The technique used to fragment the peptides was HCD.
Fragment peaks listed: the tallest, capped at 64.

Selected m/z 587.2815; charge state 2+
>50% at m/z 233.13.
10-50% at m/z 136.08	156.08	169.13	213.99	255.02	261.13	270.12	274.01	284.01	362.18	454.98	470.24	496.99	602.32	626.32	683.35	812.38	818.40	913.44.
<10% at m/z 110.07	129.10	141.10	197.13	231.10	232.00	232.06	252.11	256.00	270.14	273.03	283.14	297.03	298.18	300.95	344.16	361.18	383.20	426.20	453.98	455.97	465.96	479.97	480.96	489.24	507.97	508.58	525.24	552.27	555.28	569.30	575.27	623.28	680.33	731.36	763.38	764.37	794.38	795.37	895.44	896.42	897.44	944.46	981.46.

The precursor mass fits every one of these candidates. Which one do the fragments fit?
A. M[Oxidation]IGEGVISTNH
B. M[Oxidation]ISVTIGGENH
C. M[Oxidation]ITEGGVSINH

Option C.

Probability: 99%
Ion assignments: 110.07 is imm. H, 156.08 is y1+, 197.13 is b2-CH4SO+, 231.10 is int TE, 233.13 is a2+, 252.11 is y2-H2O+, 261.13 is b2+, 270.12 is y2+, 298.18 is b3-CH4SO+, 344.16 is b3-H2O+, 362.18 is b3+, 383.20 is y3+, 470.24 is y4+, 555.28 is parent-CH4SO++, 569.30 is y5+, 626.32 is y6+, 683.35 is y7+, 794.38 is y8-H2O+, 795.37 is y8-NH3+, 812.38 is y8+, 896.42 is y9-NH3+, 913.44 is y9+